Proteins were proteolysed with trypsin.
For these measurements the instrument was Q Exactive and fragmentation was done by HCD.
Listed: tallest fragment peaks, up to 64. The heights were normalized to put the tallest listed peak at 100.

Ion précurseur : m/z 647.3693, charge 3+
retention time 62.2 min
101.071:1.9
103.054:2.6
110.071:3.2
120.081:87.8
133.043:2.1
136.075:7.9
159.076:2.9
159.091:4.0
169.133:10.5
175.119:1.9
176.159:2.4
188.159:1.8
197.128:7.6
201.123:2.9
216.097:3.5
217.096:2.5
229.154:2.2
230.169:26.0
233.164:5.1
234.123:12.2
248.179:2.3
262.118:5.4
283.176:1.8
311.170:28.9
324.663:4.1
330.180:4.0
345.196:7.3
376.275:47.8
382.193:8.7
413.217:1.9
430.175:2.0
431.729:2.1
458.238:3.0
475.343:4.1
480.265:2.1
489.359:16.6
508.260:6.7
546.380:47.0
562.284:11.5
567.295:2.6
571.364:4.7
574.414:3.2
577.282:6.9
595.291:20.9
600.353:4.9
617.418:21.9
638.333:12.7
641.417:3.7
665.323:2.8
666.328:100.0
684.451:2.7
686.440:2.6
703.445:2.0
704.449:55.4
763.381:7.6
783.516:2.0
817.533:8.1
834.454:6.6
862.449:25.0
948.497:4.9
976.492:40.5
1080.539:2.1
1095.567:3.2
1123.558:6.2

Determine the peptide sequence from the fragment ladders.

A precursor at m/z 647.3693 with charge 3+ means a neutral mass of 1939.086 Da.

Take water plus a proton (19.018) as the start and read the y series from the C-terminus:
y1 376.275: +357.257 = K(+229.16)
y2 489.359: +113.084 = L/I
y3 546.380: +57.021 = G
y4 617.418: +71.038 = A
y5 704.449: +87.031 = S
y6 817.533: +113.084 = L/I
From the final y ion to the full peptide (MH+): 1122.56 = a gap that this step does not resolve

For the b series, read from the N-terminus and start from a proton (1.007):
b1 345.196: +344.189 = D with the terminal +229.16
b2 508.260: +163.064 = Y
b3 595.291: +87.031 = S
b4 666.328: +71.037 = A
b5 763.381: +97.053 = P
b6 862.449: +99.068 = V
b7 976.492: +114.043 = N
b8 1123.558: +147.066 = F

[+229.1629]-DYSAPVNFISAGLK[+229.1629], calculated mass 1939.082 Da, is the peptide that was matched. The masses do not tell L from I, so that choice is not read from the ladders.

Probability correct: 0.99
Fragment matches: 120.081 = imm. F, 136.075 = imm. Y, 159.076 = internal SA, 169.133 = internal PV-CO, 197.128 = internal PV, 201.123 = internal IS, 216.097 = internal SAG, 230.169 = intact tag, 234.123 = internal NF-CO, 262.118 = internal NF, 311.170 = internal PVN, 345.196 = b1, 376.275 = y1, 458.238 = internal PVNF, 480.265 = a2, 489.359 = y2, 508.260 = b2, 546.380 = y3, 567.295 = a3, 577.282 = b3-H2O, 595.291 = b3, 617.418 = y4, 638.333 = a4, 666.328 = b4, 686.440 = y5-H2O, 704.449 = y5, 763.381 = b5, 817.533 = y6, 834.454 = a6, 862.449 = b6, 948.497 = a7, 976.492 = b7, 1095.567 = a8, 1123.558 = b8